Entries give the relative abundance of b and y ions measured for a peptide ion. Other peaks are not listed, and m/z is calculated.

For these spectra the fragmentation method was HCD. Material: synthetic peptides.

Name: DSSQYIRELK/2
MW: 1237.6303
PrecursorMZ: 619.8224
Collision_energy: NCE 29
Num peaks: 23
147.113 57 y1
203.066 28 b2
260.197 63 y2
290.098 2 b3
389.239 5 y3
411.248 2 y6²⁺
418.157 15 b4
425.706 5 b7²⁺
475.277 17 y7²⁺
490.228 17 b8²⁺
518.793 66 y8²⁺
545.341 34 y4
546.770 2 b9²⁺
562.309 100 y9²⁺
581.220 15 b5
658.425 38 y5
694.304 2 b6
821.488 55 y6
850.405 8 b7
949.547 18 y7
979.448 53 b8
1036.579 15 y8
1092.532 32 b9

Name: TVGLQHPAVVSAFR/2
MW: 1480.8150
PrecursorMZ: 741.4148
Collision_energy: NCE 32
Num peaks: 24
175.119 6 y1
201.123 8 b2
258.145 16 b3
371.229 6 b4
393.224 1 y3
423.745 2 y8²⁺
480.257 6 y4
492.275 8 y9²⁺
499.287 3 b5
556.304 2 y10²⁺
579.325 6 y5
612.846 2 y11²⁺
636.346 13 b6
641.357 17 y12²⁺
678.393 3 y6
690.891 2 y13²⁺
733.399 3 b7
749.430 4 y7
804.436 1 b8
846.483 100 y8
903.505 2 b9
983.542 31 y9
1111.601 12 y10
1281.706 5 y12

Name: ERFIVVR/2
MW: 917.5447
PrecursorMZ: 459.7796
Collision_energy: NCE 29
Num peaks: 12
175.119 61 y1
274.187 11 y2
286.151 11 b2
317.208 1 y5²⁺
373.256 27 y3
395.258 100 y6²⁺
433.219 3 b3
486.340 19 y4
546.303 13 b4
633.408 51 y5
645.372 41 b5
744.440 31 b6

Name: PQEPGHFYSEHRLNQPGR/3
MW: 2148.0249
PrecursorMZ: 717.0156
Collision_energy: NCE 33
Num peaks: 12
175.119 6 y1
226.119 38 b2
329.193 3 y3
355.161 26 b3
489.273 16 y8²⁺
678.842 8 y11²⁺
684.379 2 y6
752.376 15 y12²⁺
849.416 13 y14²⁺
897.943 100 y15²⁺
962.464 36 y16²⁺
1026.493 3 y17²⁺

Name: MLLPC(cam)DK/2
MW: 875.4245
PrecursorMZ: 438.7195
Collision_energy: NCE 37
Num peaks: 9
147.113 7 y1
245.132 29 b2
260.115 4 y4²⁺
262.140 20 y2
358.216 1 b3
422.170 41 y3
519.223 100 y4
632.307 21 y5
745.391 2 y6

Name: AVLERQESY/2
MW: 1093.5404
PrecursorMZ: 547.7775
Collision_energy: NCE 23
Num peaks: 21
171.113 100 b2
182.081 64 y1
269.113 70 y2
284.197 22 b3
349.203 1 b6²⁺
398.156 4 y3
406.183 1 y6²⁺
413.239 6 b4
413.725 11 b7²⁺
457.241 28 b8²⁺
462.725 98 y7²⁺
512.259 8 y8²⁺
526.214 3 y4
569.341 6 b5
682.315 15 y5
697.399 7 b6
811.358 35 y6
826.442 36 b7
913.474 30 b8
924.442 100 y7
1023.511 2 y8

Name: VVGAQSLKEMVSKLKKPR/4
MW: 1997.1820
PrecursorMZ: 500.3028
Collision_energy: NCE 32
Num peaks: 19
175.119 17 y1
199.144 18 b2
272.172 4 y2
321.227 2 y5²⁺
327.203 8 b4
400.267 2 y3
428.790 2 y7²⁺
528.362 4 y4
558.003 5 y14³⁺
581.682 8 y15³⁺
600.689 100 y16³⁺
608.366 4 y10²⁺
615.332 3 b12²⁺
633.712 29 y17³⁺
641.446 5 y5
672.413 8 y11²⁺
728.955 2 y12²⁺
772.471 7 y13²⁺
836.501 2 y14²⁺

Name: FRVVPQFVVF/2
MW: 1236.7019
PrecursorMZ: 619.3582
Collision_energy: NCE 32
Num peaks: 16
166.086 22 y1
265.155 30 y2
300.187 4 b5²⁺
304.177 2 b2
364.216 23 b6²⁺
364.223 23 y3
403.245 3 b3
437.750 52 b7²⁺
487.285 14 b8²⁺
502.314 28 b4
599.366 1 b5
727.425 76 b6
736.403 1 y6
874.493 100 b7
973.562 67 b8
1072.630 9 b9